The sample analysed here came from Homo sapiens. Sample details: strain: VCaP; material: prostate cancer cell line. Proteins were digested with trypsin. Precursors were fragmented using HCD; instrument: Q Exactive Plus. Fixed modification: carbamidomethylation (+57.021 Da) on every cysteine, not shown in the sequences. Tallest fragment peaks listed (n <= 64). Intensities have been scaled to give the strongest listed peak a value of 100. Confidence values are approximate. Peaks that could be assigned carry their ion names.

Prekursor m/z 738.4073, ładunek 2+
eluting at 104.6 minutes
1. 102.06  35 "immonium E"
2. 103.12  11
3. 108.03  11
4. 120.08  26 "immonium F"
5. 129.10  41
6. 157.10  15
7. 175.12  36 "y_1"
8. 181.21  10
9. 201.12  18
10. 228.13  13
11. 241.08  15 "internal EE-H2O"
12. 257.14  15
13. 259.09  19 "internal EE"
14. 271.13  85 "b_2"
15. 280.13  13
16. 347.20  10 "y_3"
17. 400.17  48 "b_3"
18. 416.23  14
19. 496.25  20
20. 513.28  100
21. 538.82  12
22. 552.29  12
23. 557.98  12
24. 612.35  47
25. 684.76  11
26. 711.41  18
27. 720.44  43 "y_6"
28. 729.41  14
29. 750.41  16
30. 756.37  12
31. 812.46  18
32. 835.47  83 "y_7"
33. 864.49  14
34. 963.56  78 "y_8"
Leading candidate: (fo)-IEEIKDFLLTAR [90%]
PTMs: formylation on the N-terminus
Calculated mass: 1474.8031 Da
Backbone bonds with an ion: 7 of 11
Protein's organism: Homo sapiens
Order taken from the database: I1-E2, F7-L9, T10-A11